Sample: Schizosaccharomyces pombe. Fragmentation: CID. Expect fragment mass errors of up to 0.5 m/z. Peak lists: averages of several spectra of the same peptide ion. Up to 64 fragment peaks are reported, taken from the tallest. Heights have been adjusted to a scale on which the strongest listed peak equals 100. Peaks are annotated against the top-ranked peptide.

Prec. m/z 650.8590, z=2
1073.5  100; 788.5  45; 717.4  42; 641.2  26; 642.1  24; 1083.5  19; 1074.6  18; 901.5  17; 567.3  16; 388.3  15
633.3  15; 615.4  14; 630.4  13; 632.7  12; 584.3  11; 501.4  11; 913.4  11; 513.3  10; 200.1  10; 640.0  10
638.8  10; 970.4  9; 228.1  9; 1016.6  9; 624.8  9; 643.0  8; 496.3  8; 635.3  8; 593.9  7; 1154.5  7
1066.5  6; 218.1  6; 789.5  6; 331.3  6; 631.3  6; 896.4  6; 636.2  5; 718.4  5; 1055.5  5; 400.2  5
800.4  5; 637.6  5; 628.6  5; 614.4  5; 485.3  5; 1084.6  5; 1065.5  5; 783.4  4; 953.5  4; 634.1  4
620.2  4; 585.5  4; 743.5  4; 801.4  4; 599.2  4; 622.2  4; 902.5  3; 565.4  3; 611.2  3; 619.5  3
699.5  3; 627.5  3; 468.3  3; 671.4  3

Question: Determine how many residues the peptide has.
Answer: 13 residues in total.

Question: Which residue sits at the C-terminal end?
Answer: K (lysine).

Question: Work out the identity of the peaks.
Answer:
mz,ion
200.1,a2 or y2-H2O
218.1,y2
228.1,b2
331.3,y3
388.3,y4
400.2,b4
485.3,a5
496.3,b5-NH3
501.4,y5
513.3,b5
567.3,b6-NH3
584.3,b6
593.9,y12(2+)
630.4,y6
631.3,y6 M+1
671.4,b7
717.4,y7
718.4,y7 M+1
783.4,b8-NH3
788.5,y8
789.5,y8 M+1
800.4,b8
896.4,b9-NH3
901.5,y9
902.5,y9 M+1
913.4,b9
953.5,b10-NH3
970.4,b10
1016.6,y10
1065.5,b11-H2O
1066.5,b11-NH3
1073.5,y11
1074.6,y11 M+1
1083.5,b11
1084.6,b11 M+1
1154.5,b12

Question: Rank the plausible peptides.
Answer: NIGDLASEIGIAK - 99%